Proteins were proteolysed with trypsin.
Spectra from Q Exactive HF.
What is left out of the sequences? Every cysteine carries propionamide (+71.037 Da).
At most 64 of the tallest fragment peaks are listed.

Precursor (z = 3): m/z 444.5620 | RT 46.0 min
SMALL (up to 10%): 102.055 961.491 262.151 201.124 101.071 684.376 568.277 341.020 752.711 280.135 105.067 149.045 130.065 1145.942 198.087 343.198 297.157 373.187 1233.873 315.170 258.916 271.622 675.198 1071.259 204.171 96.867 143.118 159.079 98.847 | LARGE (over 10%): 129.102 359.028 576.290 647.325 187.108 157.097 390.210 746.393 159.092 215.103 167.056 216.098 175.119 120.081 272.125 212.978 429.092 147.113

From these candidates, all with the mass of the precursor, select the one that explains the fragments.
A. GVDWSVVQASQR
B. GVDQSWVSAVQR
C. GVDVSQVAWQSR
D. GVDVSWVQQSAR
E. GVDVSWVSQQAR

Result: C, GVDVSQVAWQSR. b and y ions matched: 4 for A, 3 for B, 9 for C, 4 for D and 4 for E.

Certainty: 0.99
Marked peaks:
175.119,y1
262.151,y2
390.210,y3
576.290,y4
647.325,y5
746.393,y6
961.491,y8
157.097,b2
272.125,b3
373.187,y3-17
280.135,y4-17(2+)
568.277,b6-18
129.102,a2
187.108,VS internal
198.087,SQ-18 internal
215.103,VD internal
216.098,SQ internal
101.071,imm. Q
159.092,imm. W